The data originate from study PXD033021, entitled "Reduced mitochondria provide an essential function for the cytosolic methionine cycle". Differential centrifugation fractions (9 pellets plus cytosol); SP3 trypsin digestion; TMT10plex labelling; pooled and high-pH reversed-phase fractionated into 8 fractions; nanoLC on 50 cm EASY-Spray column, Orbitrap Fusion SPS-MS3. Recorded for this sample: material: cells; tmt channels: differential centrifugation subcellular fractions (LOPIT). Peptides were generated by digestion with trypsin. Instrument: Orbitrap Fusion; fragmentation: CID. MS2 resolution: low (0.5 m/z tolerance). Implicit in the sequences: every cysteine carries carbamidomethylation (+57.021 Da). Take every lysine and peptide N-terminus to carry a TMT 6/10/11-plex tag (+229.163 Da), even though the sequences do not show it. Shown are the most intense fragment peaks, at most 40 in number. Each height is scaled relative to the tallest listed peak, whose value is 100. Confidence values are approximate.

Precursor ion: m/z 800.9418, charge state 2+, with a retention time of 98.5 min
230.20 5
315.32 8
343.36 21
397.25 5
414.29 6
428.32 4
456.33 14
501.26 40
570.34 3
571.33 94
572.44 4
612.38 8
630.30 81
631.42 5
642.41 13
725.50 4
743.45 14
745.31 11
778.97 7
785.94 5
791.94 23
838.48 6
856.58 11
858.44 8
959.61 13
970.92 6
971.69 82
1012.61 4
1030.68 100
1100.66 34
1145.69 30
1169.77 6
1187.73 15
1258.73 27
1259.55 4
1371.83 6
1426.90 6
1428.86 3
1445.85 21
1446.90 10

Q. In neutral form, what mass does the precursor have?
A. (m/z − 1.00728) × 2 = 1599.869 Da.

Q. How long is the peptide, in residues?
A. Number of residues: 13.

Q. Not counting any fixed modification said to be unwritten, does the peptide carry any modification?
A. Modifications to report: none.

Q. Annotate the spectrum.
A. 414.29 = y4 | 501.26 = y5 +S | 630.30 = y6 +E | 745.31 = y7 +D | 858.44 = y8 +I | 959.61 = y9 +T | 1030.68 = y10 +A | 1145.69 = y11 +D | 1258.73 = y12 +I | 343.36 = b1 +L | 456.33 = b2 +I | 571.33 = b3 +D | 642.41 = b4 +A | 743.45 = b5 +T | 856.58 = b6 +I | 971.69 = b7 +D | 1100.66 = b8 +E | 1187.73 = b9 +S | 1426.90 = b12 +PAA | 397.25 = y4-NH3 | 612.38 = y6-H2O | 1012.61 = y10-H2O | 725.50 = b5-H2O | 838.48 = b6-H2O | 1169.77 = b9-H2O | 315.32 = a1 | 428.32 = a2 | 791.94 = prec-H2O²⁺ | 572.44 = b3 iso1 | 631.42 = y6 iso1 | 1259.55 = y12 iso1

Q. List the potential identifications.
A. LIDATIDESPAAR
Conf.: 99%
Also possible: none close